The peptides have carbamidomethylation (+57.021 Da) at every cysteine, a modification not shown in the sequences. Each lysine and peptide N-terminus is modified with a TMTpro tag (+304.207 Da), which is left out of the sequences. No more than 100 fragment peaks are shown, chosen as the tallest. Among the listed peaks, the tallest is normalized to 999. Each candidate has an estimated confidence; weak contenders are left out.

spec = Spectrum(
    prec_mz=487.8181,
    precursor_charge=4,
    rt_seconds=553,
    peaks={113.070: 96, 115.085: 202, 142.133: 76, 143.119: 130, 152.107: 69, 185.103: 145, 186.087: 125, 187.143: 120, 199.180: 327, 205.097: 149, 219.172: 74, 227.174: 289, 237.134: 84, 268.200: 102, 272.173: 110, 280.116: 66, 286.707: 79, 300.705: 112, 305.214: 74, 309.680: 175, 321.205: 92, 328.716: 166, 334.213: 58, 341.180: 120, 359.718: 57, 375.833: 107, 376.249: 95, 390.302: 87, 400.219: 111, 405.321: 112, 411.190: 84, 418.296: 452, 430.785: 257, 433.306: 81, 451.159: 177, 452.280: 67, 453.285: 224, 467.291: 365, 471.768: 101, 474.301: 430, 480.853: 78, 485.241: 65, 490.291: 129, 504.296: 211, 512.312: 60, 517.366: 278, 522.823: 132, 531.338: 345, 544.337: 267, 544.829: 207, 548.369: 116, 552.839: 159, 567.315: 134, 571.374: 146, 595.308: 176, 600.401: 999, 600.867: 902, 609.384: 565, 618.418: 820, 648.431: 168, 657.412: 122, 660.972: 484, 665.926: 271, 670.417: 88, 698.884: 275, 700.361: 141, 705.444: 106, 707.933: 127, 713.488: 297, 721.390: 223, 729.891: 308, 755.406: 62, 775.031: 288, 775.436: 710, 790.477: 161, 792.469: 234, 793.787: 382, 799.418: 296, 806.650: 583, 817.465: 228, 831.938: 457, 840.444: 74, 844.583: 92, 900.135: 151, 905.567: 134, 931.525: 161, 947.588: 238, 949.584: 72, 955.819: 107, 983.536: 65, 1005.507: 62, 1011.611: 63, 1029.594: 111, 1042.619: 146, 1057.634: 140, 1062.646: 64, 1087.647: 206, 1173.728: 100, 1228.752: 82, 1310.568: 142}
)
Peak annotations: b3-18 = 600.401; y8-17^2+ = 600.867; b3 = 618.418; y8^2+ = 609.384; b1 = 418.296; y6^2+ = 474.301; b4-18 = 713.488; b2 = 517.366; y9^2+ = 665.926; y7-17^2+ = 544.337; y5^2+ = 430.785; y6 = 947.588; y7-17 = 1087.647; y7^2+ = 552.839; y10-17^2+ = 707.933; y9-17^2+ = 657.412; y2 = 272.173; b5 = 844.583; a1 = 390.302; intact tag = 305.214
Rank 1: LVTIIR[Deamidated]SGVKPR, probable, 90%
Formula: C76[13C]14H160N20[15N]4O22; Precursor mass error: -2.9 ppm; Intensity explained: 34%; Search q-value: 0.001; Order not fixed by the main ion series: G8-K10, P11-R12

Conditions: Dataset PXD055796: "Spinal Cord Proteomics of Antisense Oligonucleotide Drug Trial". Taxon: Homo sapiens. Conditions of this sample: run type: fraction series; material: spinal cord tissue; extract: high-pH reversed-phase peptide fraction; fraction: 62. Peptides were produced with trypsin as the protease. Acquisition: HCD on Orbitrap Astral.